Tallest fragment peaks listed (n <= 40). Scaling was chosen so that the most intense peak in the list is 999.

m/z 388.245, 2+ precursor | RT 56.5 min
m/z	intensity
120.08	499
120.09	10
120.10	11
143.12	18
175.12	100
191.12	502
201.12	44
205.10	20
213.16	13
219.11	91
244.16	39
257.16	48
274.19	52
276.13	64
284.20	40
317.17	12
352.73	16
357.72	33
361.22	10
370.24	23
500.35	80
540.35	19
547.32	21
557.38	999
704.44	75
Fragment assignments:
175.12,y1 +R
274.19,y2 +V
500.35,y4 +LI
557.38,y5 +G
704.44,y6 +F
352.73,y6++
219.11,b2 +AF
276.13,b3 +G
257.16,y2-NH3
370.24,y3-NH3
540.35,y5-NH3
191.12,a2
205.10,internal FG
213.16,internal IV
284.20,internal GLI
120.08,immonium F
Best hit: AFGLIVR [95%]
Mods: none
Share of listed intensity explained: 93%
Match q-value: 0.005
Stretches of unproven order: none

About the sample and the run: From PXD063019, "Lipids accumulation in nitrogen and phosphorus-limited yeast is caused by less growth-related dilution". The study's record names Yarrowia lipolytica and Rhodotorula toruloides. Proteolysis was carried out with trypsin. MS2 fragmentation method: HCD.